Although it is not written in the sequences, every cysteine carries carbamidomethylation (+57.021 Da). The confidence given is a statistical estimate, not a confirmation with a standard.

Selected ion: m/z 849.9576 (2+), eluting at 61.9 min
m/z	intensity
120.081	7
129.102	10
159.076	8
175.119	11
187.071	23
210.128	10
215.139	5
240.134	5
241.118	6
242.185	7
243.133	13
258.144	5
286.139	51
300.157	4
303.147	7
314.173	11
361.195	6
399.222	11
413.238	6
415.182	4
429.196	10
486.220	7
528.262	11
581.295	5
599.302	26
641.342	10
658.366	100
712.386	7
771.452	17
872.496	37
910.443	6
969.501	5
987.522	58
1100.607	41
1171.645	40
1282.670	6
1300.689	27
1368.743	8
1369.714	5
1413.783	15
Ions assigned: {"159.076": "a2", "175.119": "y1", "187.071": "b2", "215.139": "TI internal", "243.133": "LE internal", "258.144": "a3", "286.139": "b3", "300.157": "ALD internal", "314.173": "LEA internal", "361.195": "y2", "399.222": "b4", "413.238": "AVLE internal", "429.196": "EALD internal", "528.262": "b5", "581.295": "b6-H2O", "599.302": "b6", "641.342": "y5-NH3", "658.366": "y5", "712.386": "b7", "771.452": "y6", "872.496": "y7", "910.443": "b9-H2O", "987.522": "y8", "1100.607": "y9", "1171.645": "y10", "1282.670": "y11-H2O", "1300.689": "y11", "1413.783": "y12"}
Peptide matches:
1. DAVLEALDTIPSLWR: 0.99
Modified residues: none
Chemical formula: C77H123N19O24
Theoretical neutral mass: 1697.8988 Da
Explained intensity: 88%
Cleavages seen: 11 of 14
Protein: Putative transport protein Sec24 (TGGT1_277000, A0A125YZT0)
Protein positions: 410-424
Taxon: Toxoplasma gondii
Neutral mass: 1697.901 Da

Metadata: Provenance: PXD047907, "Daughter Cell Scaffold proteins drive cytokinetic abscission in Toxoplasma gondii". Biological source: Toxoplasma gondii GT1. The sample: material: tachyzoites. For digestion, trypsin was used. Note that the instrument was Q Exactive.